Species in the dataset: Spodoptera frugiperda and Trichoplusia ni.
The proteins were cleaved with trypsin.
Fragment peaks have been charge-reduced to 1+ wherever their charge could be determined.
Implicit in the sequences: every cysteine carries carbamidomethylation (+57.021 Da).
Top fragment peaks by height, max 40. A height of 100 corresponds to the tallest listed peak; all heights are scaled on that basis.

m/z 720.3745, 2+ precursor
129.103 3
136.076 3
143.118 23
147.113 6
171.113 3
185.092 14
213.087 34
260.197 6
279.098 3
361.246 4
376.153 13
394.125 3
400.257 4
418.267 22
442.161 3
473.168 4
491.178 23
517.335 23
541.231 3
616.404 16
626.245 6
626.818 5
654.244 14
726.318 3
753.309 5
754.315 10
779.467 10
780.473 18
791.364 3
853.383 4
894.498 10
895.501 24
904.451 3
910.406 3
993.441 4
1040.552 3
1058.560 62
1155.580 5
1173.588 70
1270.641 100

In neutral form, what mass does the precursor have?
1438.734 Da, which is the difference m/z − 1.00728 multiplied by 2.

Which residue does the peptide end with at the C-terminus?
Lysine, written K.

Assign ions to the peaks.
147.113 y1 +K; 260.197 y2 +L; 361.246 y3 +T; 418.267 y4 +G; 517.335 y5 +V; 616.404 y6 +V; 779.467 y7 +Y; 894.498 y8 +D; 171.113 b2 +GI; 129.103 y1-H2O; 400.257 y4-H2O; 143.118 a2; 376.153 internal PDY; 394.125 internal DYD; 442.161 internal YDY; 491.178 internal PDYD; 541.231 internal YDYV; 654.244 internal PDYDY; 753.309 internal PDYDYV; 136.076 immonium Y

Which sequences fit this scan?
GIPDYDYVVGTLK
Estimated probability: 0.99

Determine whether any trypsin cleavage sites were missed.
None were missed.